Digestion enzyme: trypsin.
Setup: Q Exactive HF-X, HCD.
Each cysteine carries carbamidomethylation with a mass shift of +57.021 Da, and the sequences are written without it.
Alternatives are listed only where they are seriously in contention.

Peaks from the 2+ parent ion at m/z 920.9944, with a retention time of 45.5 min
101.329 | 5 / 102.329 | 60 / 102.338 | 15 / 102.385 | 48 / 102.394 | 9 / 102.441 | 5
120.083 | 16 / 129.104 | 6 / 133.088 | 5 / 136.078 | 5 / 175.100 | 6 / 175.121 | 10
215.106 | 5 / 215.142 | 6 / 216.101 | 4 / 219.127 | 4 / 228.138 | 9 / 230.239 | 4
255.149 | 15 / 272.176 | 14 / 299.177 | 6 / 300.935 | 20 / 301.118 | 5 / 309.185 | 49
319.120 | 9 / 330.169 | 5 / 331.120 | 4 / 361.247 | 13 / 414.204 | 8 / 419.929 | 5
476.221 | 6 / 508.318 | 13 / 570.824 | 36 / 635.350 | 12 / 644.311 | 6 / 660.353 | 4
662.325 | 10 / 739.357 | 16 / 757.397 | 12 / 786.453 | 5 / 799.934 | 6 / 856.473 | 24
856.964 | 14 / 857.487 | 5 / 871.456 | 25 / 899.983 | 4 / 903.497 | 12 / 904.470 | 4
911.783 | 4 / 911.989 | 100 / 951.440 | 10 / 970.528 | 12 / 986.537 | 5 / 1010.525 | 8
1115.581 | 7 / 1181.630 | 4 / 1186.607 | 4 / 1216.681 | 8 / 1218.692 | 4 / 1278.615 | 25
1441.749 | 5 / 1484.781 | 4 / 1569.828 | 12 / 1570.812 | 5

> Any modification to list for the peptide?
No.

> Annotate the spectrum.
- 175.121: y1 +R
- 272.176: y2 +P
- 660.353: y5 +PYQ
- 871.456: y7 +PN
- 570.824: y9^2 +IR
- 635.350: y10^2 +E
- 799.934: y13^2 +SLE
- 856.473: y14^2 +I
- 330.169: b3 +EIS
- 970.528: b8
- 1181.630: b10 +PN
- 1441.749: b12 +PY
- 1569.828: b13 +Q
- 255.149: y2-NH3
- 1010.525: y8-NH3
- 215.142: a2
- 911.989: precursor-H2O^2
- 136.078: imm Y

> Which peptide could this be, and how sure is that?
EISLEEIRPNPYQPR
Match confidence: secure

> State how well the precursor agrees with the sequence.
A theoretical m/z of 920.9812 puts the error at +14.3 ppm.

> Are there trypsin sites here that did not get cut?
No missed sites.

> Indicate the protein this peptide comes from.
ParB/RepB/Spo0J family partition protein (MX635_09095, A0AAW8RDI1, Carnobacterium divergens), residues 35 to 49 (not unique: other genes encoding it, 1).

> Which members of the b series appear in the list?
b3, b8, b10, b12 and b13.